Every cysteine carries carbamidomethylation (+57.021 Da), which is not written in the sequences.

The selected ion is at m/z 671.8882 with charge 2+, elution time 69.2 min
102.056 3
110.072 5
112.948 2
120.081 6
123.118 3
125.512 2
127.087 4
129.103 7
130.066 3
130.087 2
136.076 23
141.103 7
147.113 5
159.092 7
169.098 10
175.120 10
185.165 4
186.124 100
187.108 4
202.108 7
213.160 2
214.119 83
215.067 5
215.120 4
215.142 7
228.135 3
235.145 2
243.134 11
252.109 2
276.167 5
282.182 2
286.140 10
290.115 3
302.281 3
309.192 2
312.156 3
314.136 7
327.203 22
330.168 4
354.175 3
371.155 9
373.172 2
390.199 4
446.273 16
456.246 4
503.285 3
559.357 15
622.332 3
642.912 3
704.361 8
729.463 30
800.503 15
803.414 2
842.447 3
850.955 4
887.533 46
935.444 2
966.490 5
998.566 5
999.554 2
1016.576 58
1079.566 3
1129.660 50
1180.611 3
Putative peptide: NVIESAGILGITR, very high
Modified residues: none
Molecular formula: C58H103N17O19
Calculated monoisotopic mass: 1341.7616 Da
Precursor error: +0.2 ppm
Intensity explained: 71%
Backbone bonds with an ion: 9 of 12
Source protein: Epimerase/dehydrogenase (Esi_0125_0030, D7FJ06)
Position in protein: 140-152
Neutral mass: 1341.762 Da
Annotation: 186.124: a2 | 214.119: b2 | 1016.576: y10 | 1129.660: y11 | 887.533: y9 | 729.463: y7 | 327.203: b3 | 446.273: y4 | 800.503: y8 | 559.357: y5 | 243.134: internal-IE | 175.120: y1 | 998.566: y10-H2O | 276.167: y2 | 185.165: internal-VI-CO | 456.246: b4 | 330.168: internal-IES | 102.056: imm. E | 312.156: internal-IES-H2O | 213.160: internal-VI | 999.554: y10-NH3 | 309.192: b3-H2O

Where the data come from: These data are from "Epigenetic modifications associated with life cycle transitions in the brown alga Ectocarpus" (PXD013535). Derived from Ectocarpus siliculosus. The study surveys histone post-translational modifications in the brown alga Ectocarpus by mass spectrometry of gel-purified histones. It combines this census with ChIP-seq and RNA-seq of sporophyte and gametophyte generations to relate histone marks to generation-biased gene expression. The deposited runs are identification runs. Experimental condition: strain: Ec32; material: histones from isolated nuclei; extract: acid-extracted histones, SDS-PAGE gel band, protease digest. Protein cleavage by trypsin. MS2 spectra: HCD, acquired on Q Exactive HF-X.